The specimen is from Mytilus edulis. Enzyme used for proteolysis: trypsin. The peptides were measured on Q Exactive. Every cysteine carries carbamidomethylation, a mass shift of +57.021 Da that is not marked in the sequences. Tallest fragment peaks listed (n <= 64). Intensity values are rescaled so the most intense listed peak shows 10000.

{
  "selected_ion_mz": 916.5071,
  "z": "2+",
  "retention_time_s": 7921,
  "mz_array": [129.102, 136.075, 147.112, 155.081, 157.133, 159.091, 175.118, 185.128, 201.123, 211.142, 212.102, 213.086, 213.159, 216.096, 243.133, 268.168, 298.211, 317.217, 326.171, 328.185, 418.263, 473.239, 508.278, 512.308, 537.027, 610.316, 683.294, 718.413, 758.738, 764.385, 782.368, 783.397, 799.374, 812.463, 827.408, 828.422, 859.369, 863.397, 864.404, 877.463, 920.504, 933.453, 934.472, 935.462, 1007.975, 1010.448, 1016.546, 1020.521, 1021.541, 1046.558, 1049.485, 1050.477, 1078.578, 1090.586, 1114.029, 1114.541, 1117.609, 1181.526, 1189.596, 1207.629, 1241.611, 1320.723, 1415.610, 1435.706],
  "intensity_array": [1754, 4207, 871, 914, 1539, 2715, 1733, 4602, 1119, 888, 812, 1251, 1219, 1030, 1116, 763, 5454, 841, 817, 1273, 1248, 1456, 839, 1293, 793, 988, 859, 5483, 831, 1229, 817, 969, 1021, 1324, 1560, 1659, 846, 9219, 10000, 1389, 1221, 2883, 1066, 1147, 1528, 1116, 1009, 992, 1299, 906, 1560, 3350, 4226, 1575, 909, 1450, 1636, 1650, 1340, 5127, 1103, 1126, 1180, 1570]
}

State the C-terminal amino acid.
K (lysine).

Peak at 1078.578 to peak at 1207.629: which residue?
Taking the difference yields 129.051, in agreement with glutamate (E), residue mass 129.043.

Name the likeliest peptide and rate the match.
#1 ALIVDIEGTTTPIDFVK: 99%

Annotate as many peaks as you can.
ion	m/z
y1	147.112
y4	508.278
y6	718.413
y8	920.504
y9	1021.541
y10	1078.578
y11	1207.629
y12	1320.723
y13	1435.706
b2	185.128
b3	298.211
b5	512.308
y1-H2O	129.102
y11-H2O	1189.596
a2	157.133
internal-PID	326.171
internal-IVD	328.185
internal-PIDF	473.239

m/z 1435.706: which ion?
mz=1435.706; ion=y13; description=the last 13 residues (DIEGTTTPIDFVK), charge 1+

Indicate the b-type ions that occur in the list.
b2, b3 and b5.

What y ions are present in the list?
y1, y4, y6, y8, y9, y10, y11, y12 and y13.